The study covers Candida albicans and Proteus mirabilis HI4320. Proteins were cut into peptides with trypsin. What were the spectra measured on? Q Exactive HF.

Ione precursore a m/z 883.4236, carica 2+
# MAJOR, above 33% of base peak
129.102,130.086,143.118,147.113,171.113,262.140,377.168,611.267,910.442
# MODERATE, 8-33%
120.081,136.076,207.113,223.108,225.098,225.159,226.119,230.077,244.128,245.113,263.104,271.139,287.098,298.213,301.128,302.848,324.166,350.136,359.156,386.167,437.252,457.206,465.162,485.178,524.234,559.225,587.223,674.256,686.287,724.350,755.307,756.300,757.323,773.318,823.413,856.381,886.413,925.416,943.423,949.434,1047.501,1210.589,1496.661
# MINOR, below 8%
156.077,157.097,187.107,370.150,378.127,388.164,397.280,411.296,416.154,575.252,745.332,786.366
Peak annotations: 262.140 (y2), 171.113 (b2), 143.118 (a2), 129.102 (y1-H2O), 611.267 (y5), 147.113 (y1), 910.442 (y8), 377.168 (y3), 130.086 (y1-NH3), 724.350 (y6), 1047.501 (y9), 120.081 (F immonium), 524.234 (y4), 287.098 (GND internal), 386.167 (VGND internal), 943.423 (b9), 823.413 (y7), 136.076 (Y immonium), 225.098 (HS internal), 301.128 (YH internal), 437.252 (HSVL internal), 244.128 (y2-H2O), 324.166 (HSV internal), 1496.661 (y13), 359.156 (y3-H2O), 245.113 (y2-NH3), 263.104 (FD internal), 271.139 (VGN internal), 230.077 (ND internal), 465.162 (SFDD internal), 1210.589 (y10), 350.136 (SFD internal), 925.416 (b9-H2O), 856.381 (b8), 378.127 (FDD internal), 157.097 (VG internal), 187.107 (SV internal), 416.154 (DYH internal)
Peptide candidates: {"VAVGNDYHSVLSFDDK": "near certain"}
Modifications: none | Molecular formula: C78H116N20O27 | Monoisotopic mass: 1764.8319 Da | Mass error: +0.4 ppm | Share of listed intensity explained: 79% | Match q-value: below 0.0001 | From protein: Peptidase B (pepB, B4EZU1) | Organism: Proteus mirabilis